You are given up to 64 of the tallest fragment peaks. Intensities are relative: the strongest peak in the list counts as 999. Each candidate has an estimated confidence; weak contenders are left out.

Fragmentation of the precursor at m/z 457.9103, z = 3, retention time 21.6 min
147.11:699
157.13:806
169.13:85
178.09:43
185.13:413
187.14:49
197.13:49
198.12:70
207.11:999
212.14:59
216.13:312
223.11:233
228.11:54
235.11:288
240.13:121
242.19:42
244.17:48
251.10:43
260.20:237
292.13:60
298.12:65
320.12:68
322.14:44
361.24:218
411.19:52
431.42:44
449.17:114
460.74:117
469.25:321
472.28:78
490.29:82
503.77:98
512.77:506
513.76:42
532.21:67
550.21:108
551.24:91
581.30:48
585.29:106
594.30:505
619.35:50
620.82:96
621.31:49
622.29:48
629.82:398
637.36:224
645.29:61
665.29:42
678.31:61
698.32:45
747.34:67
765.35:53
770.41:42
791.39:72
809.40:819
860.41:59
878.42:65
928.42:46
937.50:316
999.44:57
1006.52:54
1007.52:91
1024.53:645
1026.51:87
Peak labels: 147.11 (y1+); 260.20 (y2+); 361.24 (y3+); 490.29 (y4+); 637.36 (y5+); 809.40 (y6+); 937.50 (y7+); 469.25 (y7++); 1024.53 (y8+); 512.77 (y8++); 594.30 (y9++); 629.82 (y10++); 185.13 (b2+); 472.28 (y4-H2O+); 619.35 (y5-H2O+); 791.39 (y6-H2O+); 460.74 (y7-NH3++); 1006.52 (y8-H2O+); 503.77 (y8-H2O++); 585.29 (y9-H2O++); 620.82 (y10-H2O++); 621.31 (y10-NH3++); 157.13 (a2+); 198.12 (SK-H2O internal); 207.11 (AY-CO internal); 216.13 (SK internal); 223.11 (YS-CO internal); 235.11 (AY internal); 251.10 (YS internal); 292.13 (D[Carbamidomethyl]F-CO internal); 320.12 (D[Carbamidomethyl]F internal); 322.14 (AYS internal); 449.17 (D[Carbamidomethyl]FE internal); 550.21 (D[Carbamidomethyl]FET internal)
Proposed peptide: IAYSKD[Carbamidomethyl]FETLK (0.90)
PTMs: carbamidomethylation on D6
Formula: C63H98N14O20
Precursor mass error: +0.6 ppm
Bond coverage: 10 of 10
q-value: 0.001
Observed mass: 1370.709 Da
Order not fixed by the main ion series: none

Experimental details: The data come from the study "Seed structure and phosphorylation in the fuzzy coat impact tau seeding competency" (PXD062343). Sample organism: Homo sapiens. Sample conditions: treatment: SAPK4 (MAPK13) kinase. Protein cleavage by trypsin. Precursors were fragmented using HCD; instrument: Orbitrap Exploris 480.